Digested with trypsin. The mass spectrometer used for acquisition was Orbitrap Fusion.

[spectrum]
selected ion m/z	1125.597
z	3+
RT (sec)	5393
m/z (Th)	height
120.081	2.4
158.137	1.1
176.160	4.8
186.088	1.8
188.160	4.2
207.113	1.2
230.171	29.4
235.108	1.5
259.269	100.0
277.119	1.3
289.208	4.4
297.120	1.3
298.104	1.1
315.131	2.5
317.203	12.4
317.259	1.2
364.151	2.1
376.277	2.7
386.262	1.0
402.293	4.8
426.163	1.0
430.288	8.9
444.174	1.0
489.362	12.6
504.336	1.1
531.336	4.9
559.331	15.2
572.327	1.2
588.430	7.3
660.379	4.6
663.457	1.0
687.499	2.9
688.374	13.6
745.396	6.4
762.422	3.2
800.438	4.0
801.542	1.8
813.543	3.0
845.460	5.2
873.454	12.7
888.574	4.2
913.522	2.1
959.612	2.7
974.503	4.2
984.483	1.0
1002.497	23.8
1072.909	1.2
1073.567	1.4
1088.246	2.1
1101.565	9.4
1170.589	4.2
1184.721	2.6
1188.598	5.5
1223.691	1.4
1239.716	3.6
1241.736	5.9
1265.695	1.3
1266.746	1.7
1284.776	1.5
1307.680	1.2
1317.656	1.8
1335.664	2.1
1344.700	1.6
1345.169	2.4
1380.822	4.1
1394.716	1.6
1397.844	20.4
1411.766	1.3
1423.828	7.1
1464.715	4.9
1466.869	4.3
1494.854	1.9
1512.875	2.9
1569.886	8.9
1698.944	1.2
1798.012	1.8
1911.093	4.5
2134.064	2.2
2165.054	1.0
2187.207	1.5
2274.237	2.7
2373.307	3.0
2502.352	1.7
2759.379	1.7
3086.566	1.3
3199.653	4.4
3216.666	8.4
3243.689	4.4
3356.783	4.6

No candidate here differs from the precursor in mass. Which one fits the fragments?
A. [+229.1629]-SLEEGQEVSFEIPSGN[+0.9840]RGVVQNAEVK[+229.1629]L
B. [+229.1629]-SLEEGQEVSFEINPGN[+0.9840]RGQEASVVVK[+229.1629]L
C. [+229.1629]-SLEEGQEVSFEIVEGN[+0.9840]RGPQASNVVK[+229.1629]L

Which one? C, [+229.1629]-SLEEGQEVSFEIVEGN[+0.9840]RGPQASNVVK[+229.1629]L. b and y ions with a match: 20 for A, 21 for B and 31 for C.

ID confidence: very strong
What each peak is: 489.362 y2; 588.430 y3; 687.499 y4; 801.542 y5; 888.574 y6; 959.612 y7; 1184.721 y9; 1241.736 y10; 1397.844 y11; 1512.875 y12; 1569.886 y13; 1698.944 y14; 1798.012 y15; 1911.093 y16; 2187.207 y18; 2274.237 y19; 2373.307 y20; 2502.352 y21; 317.203 b1; 430.288 b2; 559.331 b3; 688.374 b4; 745.396 b5; 873.454 b6; 1002.497 b7; 1101.565 b8; 1188.598 b9; 1335.664 b10; 1464.715 b11; 2134.064 b17; 3243.689 b26; 1380.822 y11-NH3; 1494.854 y12-H2O; 984.483 b7-H2O; 1170.589 b9-H2O; 1317.656 b10-H2O; 289.208 a1; 402.293 a2; 531.336 a3; 660.379 a4; 845.460 a6; 974.503 a7; 1073.567 a8; 1307.680 a10; 186.088 int. GQ; 207.113 int. SF-CO; 235.108 int. SF; 277.119 int. FE; 297.120 int. EGQ-H2O; 315.131 int. EGQ; 364.151 int. SFE; 444.174 int. EEGQ; 120.081 immonium F; 230.171 whole tag